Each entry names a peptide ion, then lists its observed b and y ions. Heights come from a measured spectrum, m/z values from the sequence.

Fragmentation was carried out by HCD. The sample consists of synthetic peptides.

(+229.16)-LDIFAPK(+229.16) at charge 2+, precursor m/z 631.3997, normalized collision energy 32
343.254 (26.0) b1, 376.276 (8.0) y1, 458.281 (91.0) b2, 473.328 (100.0) y2
544.366 (34.0) y3, 571.365 (34.0) b3, 691.434 (38.0) y4, 718.434 (37.0) b4
789.471 (57.0) b5, 804.518 (43.0) y5, 886.524 (1.0) b6, 919.545 (29.0) y6

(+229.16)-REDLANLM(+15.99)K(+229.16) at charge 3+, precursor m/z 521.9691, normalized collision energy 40
193.639 (3.0) b1 2+, 258.161 (4.0) b2 2+, 315.674 (100.0) b3 2+, 372.216 (11.0) b4 2+
376.276 (28.0) y1, 386.271 (4.0) b1, 407.735 (13.0) b5 2+, 464.756 (34.0) b6 2+
515.314 (1.0) b2, 521.298 (5.0) b7 2+, 523.311 (9.0) y2, 630.341 (13.0) b3
636.395 (2.0) y3, 743.425 (6.0) b4, 750.438 (1.0) y4, 814.462 (7.0) b5
928.505 (16.0) b6, 1041.589 (2.0) b7, 1188.624 (2.0) b8

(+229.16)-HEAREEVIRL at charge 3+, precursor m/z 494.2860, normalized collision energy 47
132.102 (9.0) y1, 184.118 (25.0) b1 2+, 248.639 (21.0) b2 2+, 284.158 (8.0) b3 2+
288.203 (34.0) y2, 362.209 (10.0) b4 2+, 367.229 (100.0) b1, 401.287 (11.0) y3
426.730 (10.0) b5 2+, 491.251 (90.0) b6 2+, 493.293 (9.0) y8 2+, 496.272 (54.0) b2
500.355 (23.0) y4, 540.785 (14.0) b7 2+, 567.309 (21.0) b3, 629.398 (15.0) y5
758.441 (14.0) y6, 981.495 (5.0) b6